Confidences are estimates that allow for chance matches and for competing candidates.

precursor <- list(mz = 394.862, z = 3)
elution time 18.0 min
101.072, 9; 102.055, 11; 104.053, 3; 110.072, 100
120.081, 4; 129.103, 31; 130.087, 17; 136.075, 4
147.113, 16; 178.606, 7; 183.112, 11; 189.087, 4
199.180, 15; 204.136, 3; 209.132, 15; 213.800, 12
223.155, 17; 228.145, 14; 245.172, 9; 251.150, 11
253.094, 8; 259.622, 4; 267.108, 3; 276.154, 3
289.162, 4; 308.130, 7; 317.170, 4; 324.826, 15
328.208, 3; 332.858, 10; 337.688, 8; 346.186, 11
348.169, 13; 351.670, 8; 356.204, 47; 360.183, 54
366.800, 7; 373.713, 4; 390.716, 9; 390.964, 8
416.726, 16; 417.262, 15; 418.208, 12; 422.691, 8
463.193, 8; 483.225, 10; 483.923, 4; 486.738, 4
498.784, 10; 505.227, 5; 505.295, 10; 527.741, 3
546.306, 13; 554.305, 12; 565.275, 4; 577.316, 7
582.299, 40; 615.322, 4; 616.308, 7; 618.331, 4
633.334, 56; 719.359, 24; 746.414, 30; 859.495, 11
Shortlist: {"(pyro)-QVHDTNMRAK": "99%"}
Molecular formula: C48H79N17O16S
Order not shown by the fragments: Q1-V2, T5-N6, M7-R8
Interpreted peaks: 110.072 = Imm-H | 129.103 = y1-H2O+ | 130.087 = y1-NH3+ | 147.113 = y1+ | 324.826 = y8+++ | 348.169 = b3+ | 418.208 = y7++ | 183.112 = a2+ | 483.225 = b8++ | 505.295 = y4+ | 101.072 = Imm-Q | 463.193 = b4+ | 486.738 = y8++ | 104.053 = Imm-M

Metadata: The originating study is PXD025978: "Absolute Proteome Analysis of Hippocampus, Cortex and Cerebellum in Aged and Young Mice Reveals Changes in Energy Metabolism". Sample organism: Mus musculus. Recorded for this sample: strain: C57BL/10J; extract: SDS lysate, MED FASP LysC and trypsin digest. Protease: trypsin. The fragmentation method was HCD, and the measurements were made on Q Exactive HF.